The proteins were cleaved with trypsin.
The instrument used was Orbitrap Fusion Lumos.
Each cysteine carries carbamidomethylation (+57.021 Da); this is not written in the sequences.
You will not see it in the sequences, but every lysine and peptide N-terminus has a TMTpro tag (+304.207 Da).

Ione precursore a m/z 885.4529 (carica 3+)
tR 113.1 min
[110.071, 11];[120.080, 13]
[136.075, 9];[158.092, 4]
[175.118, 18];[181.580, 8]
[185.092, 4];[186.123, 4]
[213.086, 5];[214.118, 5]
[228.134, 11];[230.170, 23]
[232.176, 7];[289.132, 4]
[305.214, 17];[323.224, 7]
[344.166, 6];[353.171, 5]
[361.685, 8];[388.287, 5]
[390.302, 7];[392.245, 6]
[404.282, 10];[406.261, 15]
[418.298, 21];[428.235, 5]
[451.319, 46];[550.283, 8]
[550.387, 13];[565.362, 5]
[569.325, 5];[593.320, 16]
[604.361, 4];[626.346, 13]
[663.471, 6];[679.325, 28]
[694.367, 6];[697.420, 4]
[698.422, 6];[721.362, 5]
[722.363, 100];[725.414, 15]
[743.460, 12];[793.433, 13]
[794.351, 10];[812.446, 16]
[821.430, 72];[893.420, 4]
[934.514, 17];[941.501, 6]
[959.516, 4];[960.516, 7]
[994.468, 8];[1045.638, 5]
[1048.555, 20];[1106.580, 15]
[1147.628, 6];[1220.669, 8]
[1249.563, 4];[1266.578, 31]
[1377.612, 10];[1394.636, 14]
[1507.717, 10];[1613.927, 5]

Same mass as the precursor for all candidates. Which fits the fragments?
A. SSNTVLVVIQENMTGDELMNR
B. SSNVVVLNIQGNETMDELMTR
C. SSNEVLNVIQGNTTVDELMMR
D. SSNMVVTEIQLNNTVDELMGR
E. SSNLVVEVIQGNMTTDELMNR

The peptide is SSNEVLNVIQGNTTVDELMMR (C). Matching b and y ions: 5 for A, 3 for B, 16 for C, 3 for D and 3 for E.

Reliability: 99%
Peak annotations: [(175.118, "y1"), (550.283, "y4"), (679.325, "y5"), (794.351, "y6"), (893.420, "y7"), (994.468, "y8"), (1266.578, "y11"), (1394.636, "y12"), (1507.717, "y13"), (392.245, "b1"), (593.320, "b3"), (722.363, "b4"), (821.430, "b5"), (934.514, "b6"), (1048.555, "b7"), (1147.628, "b8"), (158.092, "y1-NH3"), (289.132, "y2-NH3"), (1249.563, "y11-NH3"), (1377.612, "y12-NH3"), (694.367, "a4"), (793.433, "a5"), (186.123, "internal NV-CO"), (214.118, "internal NV"), (228.134, "internal LN"), (305.214, "cleaved tag")]